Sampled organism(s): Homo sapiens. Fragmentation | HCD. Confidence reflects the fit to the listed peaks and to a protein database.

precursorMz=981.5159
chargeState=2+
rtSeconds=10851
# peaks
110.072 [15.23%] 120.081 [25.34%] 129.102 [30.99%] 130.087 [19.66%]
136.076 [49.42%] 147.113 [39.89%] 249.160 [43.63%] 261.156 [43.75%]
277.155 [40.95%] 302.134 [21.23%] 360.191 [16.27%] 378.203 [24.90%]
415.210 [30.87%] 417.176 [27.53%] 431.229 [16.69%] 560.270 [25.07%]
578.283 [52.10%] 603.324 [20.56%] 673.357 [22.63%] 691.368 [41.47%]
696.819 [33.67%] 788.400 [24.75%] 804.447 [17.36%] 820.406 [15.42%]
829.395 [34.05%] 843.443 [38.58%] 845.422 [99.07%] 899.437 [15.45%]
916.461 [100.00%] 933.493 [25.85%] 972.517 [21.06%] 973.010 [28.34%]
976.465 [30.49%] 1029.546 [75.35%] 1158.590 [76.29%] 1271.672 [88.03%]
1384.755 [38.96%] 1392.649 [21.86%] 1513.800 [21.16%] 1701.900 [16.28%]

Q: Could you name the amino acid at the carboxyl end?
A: Lysine, i.e. K.

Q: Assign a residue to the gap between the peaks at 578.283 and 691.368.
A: The distance between the peaks is 113.085, which fits the residue mass of leucine or isoleucine (L/I), 113.084.

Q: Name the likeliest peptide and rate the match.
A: YLTAEILELAGNAARDNK
Conf.: almost certain, 99%

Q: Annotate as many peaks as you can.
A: [(147.113, "y1"), (261.156, "y2"), (603.324, "y5"), (788.400, "y7"), (845.422, "y8"), (916.461, "y9"), (1029.546, "y10"), (1158.590, "y11"), (1271.672, "y12"), (1384.755, "y13"), (1513.800, "y14"), (843.443, "y16^2"), (277.155, "b2"), (378.203, "b3"), (578.283, "b5"), (691.368, "b6"), (804.447, "b7"), (933.493, "b8"), (129.102, "y1-H2O"), (130.087, "y1-NH3"), (899.437, "y9-NH3"), (360.191, "b3-H2O"), (431.229, "b4-H2O"), (560.270, "b5-H2O"), (673.357, "b6-H2O"), (249.160, "a2"), (972.517, "precursor-H2O^2"), (973.010, "precursor-NH3^2"), (302.134, "int. TAE"), (136.076, "imm Y")]